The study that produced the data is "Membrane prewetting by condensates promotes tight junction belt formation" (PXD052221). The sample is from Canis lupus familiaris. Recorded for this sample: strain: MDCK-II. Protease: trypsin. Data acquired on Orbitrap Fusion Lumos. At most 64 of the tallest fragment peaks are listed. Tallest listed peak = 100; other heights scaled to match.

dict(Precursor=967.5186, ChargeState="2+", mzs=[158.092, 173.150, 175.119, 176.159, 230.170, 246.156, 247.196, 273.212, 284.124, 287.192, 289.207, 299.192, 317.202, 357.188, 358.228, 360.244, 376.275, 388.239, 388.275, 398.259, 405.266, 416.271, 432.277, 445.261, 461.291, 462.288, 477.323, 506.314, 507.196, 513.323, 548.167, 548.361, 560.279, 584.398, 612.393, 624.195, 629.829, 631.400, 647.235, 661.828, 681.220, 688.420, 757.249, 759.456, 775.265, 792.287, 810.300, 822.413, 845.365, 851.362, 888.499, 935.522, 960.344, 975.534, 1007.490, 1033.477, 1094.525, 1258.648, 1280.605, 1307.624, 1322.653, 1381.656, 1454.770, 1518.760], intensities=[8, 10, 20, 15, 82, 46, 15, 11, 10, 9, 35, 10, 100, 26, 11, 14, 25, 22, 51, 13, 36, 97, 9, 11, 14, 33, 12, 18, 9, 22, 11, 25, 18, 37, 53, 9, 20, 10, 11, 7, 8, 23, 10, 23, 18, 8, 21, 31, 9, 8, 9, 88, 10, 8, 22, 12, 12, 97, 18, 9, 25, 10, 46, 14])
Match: (tmt)-SVPVPGESEAGM(ox)ATK(tmt)
Reliability: confident
Chemical formula: C77[13C]8H142N18[15N]2O28S
Share of listed intensity explained: 61%
Source protein: General vesicular transport factor p115 (USO1, A0A8C0RKH7)
Position in protein: 840-854
Species: Canis lupus
Observed mass: 1933.023 Da
Residues whose order the peaks leave open: P5-M12
Fragment ions: tag ion (230.170); internal PGE (284.124); a1 (289.207); b1 (317.202); y1 (376.275); a2 (388.275); b2-H2O (398.259); b2 (416.271); y2 (477.323); b3 (513.323); y3 (548.361); a4 (584.398); b4 (612.393); y11-CH4SO^2 (629.829); y4-CH4SO (631.400); y11^2 (661.828); y5-CH4SO (688.420); y6-CH4SO (759.456); y7-CH4SO (888.499); parent-CH4SO^2 (935.522); y8-CH4SO (975.534); y11-CH4SO (1258.648); y11 (1322.653); y13-CH4SO (1454.770); y13 (1518.760)